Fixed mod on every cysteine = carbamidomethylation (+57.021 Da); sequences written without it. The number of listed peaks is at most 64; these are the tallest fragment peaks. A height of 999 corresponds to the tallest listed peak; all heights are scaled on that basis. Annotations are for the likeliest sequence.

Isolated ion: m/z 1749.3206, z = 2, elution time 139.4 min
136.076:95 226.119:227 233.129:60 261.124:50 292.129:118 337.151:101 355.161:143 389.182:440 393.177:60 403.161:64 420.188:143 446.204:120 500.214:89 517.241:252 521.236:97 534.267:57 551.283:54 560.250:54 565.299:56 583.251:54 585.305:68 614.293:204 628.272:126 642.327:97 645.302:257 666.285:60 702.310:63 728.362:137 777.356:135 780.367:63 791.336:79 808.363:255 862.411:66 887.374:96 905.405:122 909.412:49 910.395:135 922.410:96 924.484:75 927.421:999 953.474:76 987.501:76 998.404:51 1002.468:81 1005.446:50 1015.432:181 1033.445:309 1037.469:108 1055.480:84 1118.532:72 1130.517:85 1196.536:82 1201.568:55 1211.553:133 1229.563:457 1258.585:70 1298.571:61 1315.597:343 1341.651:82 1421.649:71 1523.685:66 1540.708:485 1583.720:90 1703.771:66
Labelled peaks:
136.076,imm Y
226.119,internal QP
233.129,internal PY-CO
261.124,internal PY
292.129,internal YQ
337.151,internal PEQ-H2O
355.161,internal PEQ
389.182,internal PYQ
393.177,y3-H2O
420.188,internal QYQ
446.204,internal GPYQ
517.241,internal QPYQ
521.236,y4-H2O
551.283,internal PVPEQ
565.299,internal PEQPL
583.251,internal YQQY
585.305,internal PYQPV
614.293,internal PQPYQ
645.302,internal PQYQQ
702.310,y5
728.362,internal PEQPLY
777.356,internal PYQPQY
808.363,internal PQYQQY
887.374,b8-H2O
909.412,y7-H2O
910.395,y7-NH3
927.421,y7
1005.446,a9
1015.432,b9-H2O
1033.445,b9
1037.469,y8-H2O
1055.480,y8
1201.568,a11
1211.553,b11-H2O
1229.563,b11
1298.571,y10-NH3
1315.597,y10
1523.685,y12-NH3
1540.708,y12
1583.720,b14
1703.771,y13
ID: FGYGYGPYQPVPEQPLYPQPYQPQYQQYT isolated at M+1
Probability: 0.90
Modified residues: none
Formula: C168H222N36O47
Protein's organism: Homo sapiens
Measured neutral mass: 3496.627 Da (M+1 peak)

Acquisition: The sample comes from Homo sapiens. The study compares the metaproteome (human and bacterial proteins) of chewing-stimulated saliva from patients with periodontitis, patients with dental caries and orally healthy individuals, with 10 subjects per group. Each saliva sample was analysed once by shotgun proteomics. The sample: material: stimulated saliva; extract: LysC and trypsin digest; method: nano-LC C18 reversed phase, Q Exactive HF, top12 DDA HCD. MS/MS fragmentation: HCD.